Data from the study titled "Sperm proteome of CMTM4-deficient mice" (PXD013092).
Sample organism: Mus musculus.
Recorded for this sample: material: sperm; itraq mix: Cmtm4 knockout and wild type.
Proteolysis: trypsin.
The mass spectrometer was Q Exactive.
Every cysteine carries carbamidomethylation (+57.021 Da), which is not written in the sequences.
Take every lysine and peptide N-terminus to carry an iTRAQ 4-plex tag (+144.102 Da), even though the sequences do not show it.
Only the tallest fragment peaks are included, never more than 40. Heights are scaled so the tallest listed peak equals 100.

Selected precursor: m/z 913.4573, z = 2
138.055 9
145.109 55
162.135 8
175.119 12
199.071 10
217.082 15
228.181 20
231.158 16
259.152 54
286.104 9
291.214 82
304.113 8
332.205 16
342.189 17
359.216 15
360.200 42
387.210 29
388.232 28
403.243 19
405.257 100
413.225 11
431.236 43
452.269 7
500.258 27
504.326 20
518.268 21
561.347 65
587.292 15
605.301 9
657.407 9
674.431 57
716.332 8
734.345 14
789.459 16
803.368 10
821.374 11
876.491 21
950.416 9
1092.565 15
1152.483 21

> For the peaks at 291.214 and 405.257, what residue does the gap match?
The interval measures 114.043 and matches asparagine (N), residue mass 114.043.

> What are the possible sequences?
NTASSESESDLGVNK
Conf.: firm, 99%

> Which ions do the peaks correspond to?
145.109 [cleaved tag]; 199.071 [int(SE-H2O)]; 217.082 [int(SE)]; 231.158 [a_1]; 259.152 [b_1]; 286.104 [int(SSE-H2O)]; 291.214 [y_1]; 304.113 [int(SSE)]; 332.205 [a_2]; 342.189 [b_2-H2O]; 360.200 [b_2]; 388.232 [y_2-NH3]; 403.243 [a_3]; 405.257 [y_2]; 413.225 [b_3-H2O]; 431.236 [b_3]; 500.258 [b_4-H2O]; 504.326 [y_3]; 518.268 [b_4]; 561.347 [y_4]; 587.292 [b_5-H2O]; 605.301 [b_5]; 657.407 [y_5-NH3]; 674.431 [y_5]; 716.332 [b_6-H2O]; 734.345 [b_6]; 789.459 [y_6]; 803.368 [b_7-H2O]; 821.374 [b_7]; 876.491 [y_7]; 950.416 [b_8]; 1092.565 [y_9]; 1152.483 [b_10]

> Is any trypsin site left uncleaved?
None present.

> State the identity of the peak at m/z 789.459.
The peak at m/z 789.459 is assigned to y_6, which represents the last 6 residues (DLGVNK), charge 1+.

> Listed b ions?
b1, b2, b3, b4, b5, b6, b7, b8 and b10.

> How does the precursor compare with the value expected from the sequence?
Calculated m/z: 913.4545; error: +3.0 ppm.